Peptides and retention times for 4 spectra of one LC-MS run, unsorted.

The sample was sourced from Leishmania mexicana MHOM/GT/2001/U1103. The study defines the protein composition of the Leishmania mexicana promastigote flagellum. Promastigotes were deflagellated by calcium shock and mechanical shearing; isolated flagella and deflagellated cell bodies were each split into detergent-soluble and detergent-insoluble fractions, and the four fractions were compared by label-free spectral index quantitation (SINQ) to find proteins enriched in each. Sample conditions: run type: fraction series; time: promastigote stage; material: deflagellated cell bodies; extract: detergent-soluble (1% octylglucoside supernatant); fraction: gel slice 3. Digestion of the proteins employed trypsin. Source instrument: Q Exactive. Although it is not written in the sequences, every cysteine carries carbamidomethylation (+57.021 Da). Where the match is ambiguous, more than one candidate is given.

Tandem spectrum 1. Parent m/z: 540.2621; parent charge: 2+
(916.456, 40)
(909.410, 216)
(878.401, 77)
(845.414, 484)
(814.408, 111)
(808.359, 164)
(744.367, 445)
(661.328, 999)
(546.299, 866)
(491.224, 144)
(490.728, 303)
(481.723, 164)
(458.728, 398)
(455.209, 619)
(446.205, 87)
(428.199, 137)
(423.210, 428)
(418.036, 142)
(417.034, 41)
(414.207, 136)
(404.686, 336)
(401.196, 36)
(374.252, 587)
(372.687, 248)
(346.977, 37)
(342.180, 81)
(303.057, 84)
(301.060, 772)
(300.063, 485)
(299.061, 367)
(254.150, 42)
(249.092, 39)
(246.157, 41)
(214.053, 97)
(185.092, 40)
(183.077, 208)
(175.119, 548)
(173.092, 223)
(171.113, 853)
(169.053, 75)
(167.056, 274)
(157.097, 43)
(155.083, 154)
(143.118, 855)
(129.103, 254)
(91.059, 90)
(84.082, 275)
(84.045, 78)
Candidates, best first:
- VATM(ox)DGDKAR (0.99)
Peak annotations:
m/z 661.328: y6
m/z 546.299: y5
m/z 143.118: a2
m/z 171.113: b2
m/z 455.209: y8(2+)
m/z 374.252: y3
m/z 175.119: y1
m/z 845.414: y8-64
m/z 744.367: y7-64
m/z 423.210: y8-64(2+)
m/z 458.728: y9-64(2+)
m/z 404.686: y7(2+)
m/z 490.728: y9(2+)
m/z 84.082: Imm-K-17
m/z 372.687: y7-64(2+)
m/z 173.092: int. AT
m/z 909.410: y8
m/z 481.723: y9-18(2+)
m/z 808.359: y7
m/z 155.083: int. AT-18
m/z 446.205: y8-18(2+)
m/z 254.150: b3-18
m/z 246.157: y2
m/z 916.456: y9-64
m/z 249.092: int. TM(ox)
Recorded at 15.8 min

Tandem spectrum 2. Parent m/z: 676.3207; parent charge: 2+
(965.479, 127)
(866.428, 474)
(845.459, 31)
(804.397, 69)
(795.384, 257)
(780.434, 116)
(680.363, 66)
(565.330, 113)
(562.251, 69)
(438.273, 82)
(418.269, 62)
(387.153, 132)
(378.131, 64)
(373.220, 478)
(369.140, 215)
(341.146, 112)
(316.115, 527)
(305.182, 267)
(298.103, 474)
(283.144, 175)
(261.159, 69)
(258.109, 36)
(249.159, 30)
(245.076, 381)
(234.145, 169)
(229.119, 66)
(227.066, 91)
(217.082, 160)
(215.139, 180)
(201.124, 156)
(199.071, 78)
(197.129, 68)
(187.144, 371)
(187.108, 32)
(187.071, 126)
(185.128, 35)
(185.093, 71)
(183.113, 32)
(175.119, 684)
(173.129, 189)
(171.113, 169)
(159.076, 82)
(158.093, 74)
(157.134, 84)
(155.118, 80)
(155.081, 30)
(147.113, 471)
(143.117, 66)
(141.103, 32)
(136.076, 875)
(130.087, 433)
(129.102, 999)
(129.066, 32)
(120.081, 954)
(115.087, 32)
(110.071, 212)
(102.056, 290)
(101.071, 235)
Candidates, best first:
- EDAAVAN(deam)DFLASK (0.99)
Peak annotations:
m/z 129.102: y1-18
m/z 120.081: Imm-F
m/z 316.115: b3
m/z 866.428: y8
m/z 298.103: b3-18
m/z 147.113: y1
m/z 130.087: y1-17
m/z 245.076: b2
m/z 102.056: a1
m/z 305.182: y3
m/z 795.384: y7
m/z 369.140: b4-18
m/z 171.113: int. AV
m/z 234.145: y2
m/z 217.082: a2
m/z 387.153: b4
m/z 965.479: y9
m/z 187.071: int. DA
m/z 565.330: y5
m/z 227.066: b2-18
m/z 157.134: int. LA-28
m/z 159.076: int. AS
m/z 261.159: int. FL
m/z 143.117: int. AV-28
m/z 680.363: y6
m/z 378.131: int. N(deam)DF
m/z 418.269: y4
m/z 258.109: int. DAA
m/z 185.128: int. LA
Recorded at 29.5 min

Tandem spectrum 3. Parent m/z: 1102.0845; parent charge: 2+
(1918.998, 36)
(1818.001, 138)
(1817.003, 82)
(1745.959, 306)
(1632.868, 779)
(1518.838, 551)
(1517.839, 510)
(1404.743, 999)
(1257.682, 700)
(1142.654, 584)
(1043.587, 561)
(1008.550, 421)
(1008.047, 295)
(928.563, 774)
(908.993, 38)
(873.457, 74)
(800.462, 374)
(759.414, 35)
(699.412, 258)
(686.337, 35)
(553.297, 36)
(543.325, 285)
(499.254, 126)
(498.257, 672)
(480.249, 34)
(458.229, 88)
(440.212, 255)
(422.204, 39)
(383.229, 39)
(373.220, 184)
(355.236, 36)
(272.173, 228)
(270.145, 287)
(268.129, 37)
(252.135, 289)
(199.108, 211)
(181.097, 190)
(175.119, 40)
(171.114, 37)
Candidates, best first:
- TSPTALDLFDVN(deam)KTGVAVTPR (0.99)
Peak annotations:
m/z 1404.743: y13
m/z 1632.868: y15
m/z 928.563: y9
m/z 1257.682: y12
m/z 498.257: int. PTALD
m/z 1142.654: y11
m/z 1043.587: y10
m/z 1518.838: y14 iso1
m/z 1517.839: y14
m/z 1008.550: y19(2+) iso1
m/z 800.462: y8
m/z 1745.959: y16
m/z 1008.047: y19(2+)
m/z 252.135: int. PTA-18
m/z 270.145: int. PTA
m/z 543.325: y5
m/z 699.412: y7
m/z 440.212: b5-18
m/z 272.173: y2
m/z 199.108: int. PT
m/z 181.097: int. PT-18
m/z 373.220: y3
m/z 1818.001: y17 iso1
m/z 458.229: b5
m/z 1817.003: y17
m/z 175.119: y1
m/z 383.229: int. PTAL
m/z 908.993: y17(2+)
m/z 171.114: int. VA
m/z 268.129: b3-18
m/z 553.297: b6-18
m/z 686.337: b7
m/z 759.414: y14(2+)
Recorded at 36.6 min

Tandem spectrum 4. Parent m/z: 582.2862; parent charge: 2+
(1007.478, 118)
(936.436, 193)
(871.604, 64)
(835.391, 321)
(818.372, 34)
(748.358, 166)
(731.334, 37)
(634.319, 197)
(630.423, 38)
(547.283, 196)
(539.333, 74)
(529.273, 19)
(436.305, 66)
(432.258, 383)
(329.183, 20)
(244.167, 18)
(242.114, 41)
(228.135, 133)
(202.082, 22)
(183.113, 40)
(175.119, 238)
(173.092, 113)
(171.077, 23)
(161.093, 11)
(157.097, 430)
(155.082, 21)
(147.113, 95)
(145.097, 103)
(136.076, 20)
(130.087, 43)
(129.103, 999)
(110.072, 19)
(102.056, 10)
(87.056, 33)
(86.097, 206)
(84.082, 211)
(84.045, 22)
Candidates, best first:
- GVATSNSN(deam)GSLR (0.99)
Peak annotations:
m/z 129.103: a2
m/z 157.097: b2
m/z 432.258: y4
m/z 835.391: y8
m/z 175.119: y1
m/z 86.097: Imm-L/I
m/z 634.319: y6
m/z 547.283: y5
m/z 936.436: y9
m/z 748.358: y7
m/z 228.135: b3
m/z 1007.478: y10
m/z 173.092: int. AT
m/z 145.097: int. AT-28
m/z 731.334: y7-17
m/z 818.372: y8-17
m/z 87.056: Imm-N
m/z 202.082: int. SN
m/z 155.082: int. AT-18
m/z 329.183: b4
m/z 529.273: y5-18
Recorded at 20.5 min